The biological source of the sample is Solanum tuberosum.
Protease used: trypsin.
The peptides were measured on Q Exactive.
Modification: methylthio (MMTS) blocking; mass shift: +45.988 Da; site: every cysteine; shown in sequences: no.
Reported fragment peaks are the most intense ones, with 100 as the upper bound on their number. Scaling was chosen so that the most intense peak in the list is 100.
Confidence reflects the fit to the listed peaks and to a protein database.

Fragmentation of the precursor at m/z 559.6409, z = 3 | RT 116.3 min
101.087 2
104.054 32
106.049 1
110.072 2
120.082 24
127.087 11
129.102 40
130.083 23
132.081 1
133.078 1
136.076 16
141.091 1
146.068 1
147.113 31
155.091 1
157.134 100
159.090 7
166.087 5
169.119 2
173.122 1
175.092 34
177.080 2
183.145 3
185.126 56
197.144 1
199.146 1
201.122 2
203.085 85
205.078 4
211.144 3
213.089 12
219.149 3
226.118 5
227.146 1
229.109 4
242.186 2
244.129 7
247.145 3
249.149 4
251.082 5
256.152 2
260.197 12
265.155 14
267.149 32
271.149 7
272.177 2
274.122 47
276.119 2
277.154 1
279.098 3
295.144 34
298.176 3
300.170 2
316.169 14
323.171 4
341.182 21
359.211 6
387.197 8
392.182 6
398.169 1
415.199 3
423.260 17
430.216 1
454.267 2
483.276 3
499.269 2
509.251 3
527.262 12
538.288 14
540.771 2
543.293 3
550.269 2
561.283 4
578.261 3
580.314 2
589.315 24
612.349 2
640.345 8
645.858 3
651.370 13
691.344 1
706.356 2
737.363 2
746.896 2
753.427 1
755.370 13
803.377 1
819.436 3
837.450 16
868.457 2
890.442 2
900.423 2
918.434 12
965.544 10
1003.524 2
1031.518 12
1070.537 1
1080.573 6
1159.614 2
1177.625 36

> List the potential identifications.
1. LAMAIPDKWIDYLK (confidence 99%)

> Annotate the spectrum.
104.054	imm(M)
129.102	y1-H2O
136.076	imm(Y)
147.113	y1
157.134	a2
159.090	imm(W)
175.092	int. AM-CO
185.126	b2
203.085	int. AM
211.144	int. IP
242.186	y2-H2O
244.129	int. DK
260.197	y2
272.177	int. WI-CO
274.122	int. AMA
277.154	int. YL
279.098	int. DY
300.170	int. WI
316.169	b3
341.182	int. PDK
392.182	int. IDY
415.199	int. WID
423.260	y3
454.267	int. IPDK
483.276	y7^2
527.262	int. PDKW
538.288	y4
543.293	int. DKWI
578.261	int. WIDY
580.314	y9-H2O^2
589.315	y9^2
640.345	int. PDKWI
645.858	y10^2
651.370	y5
746.896	y12^2
755.370	int. PDKWID
819.436	y6-H2O
837.450	y6
965.544	y7
1080.573	y8
1159.614	y9-H2O
1177.625	y9

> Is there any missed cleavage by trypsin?
The enzyme failed to cut after K8, giving a count of 1.

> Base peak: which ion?
The peak at m/z 157.134 is the ion a2, which here means the first 2 residues (LA), charge 1+, minus CO.

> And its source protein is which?
1,4-alpha-glucan-branching enzyme (SBE1, P30924), residues 507 to 520; it is shared, with other genes numbering 5.

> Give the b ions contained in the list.
b2 and b3.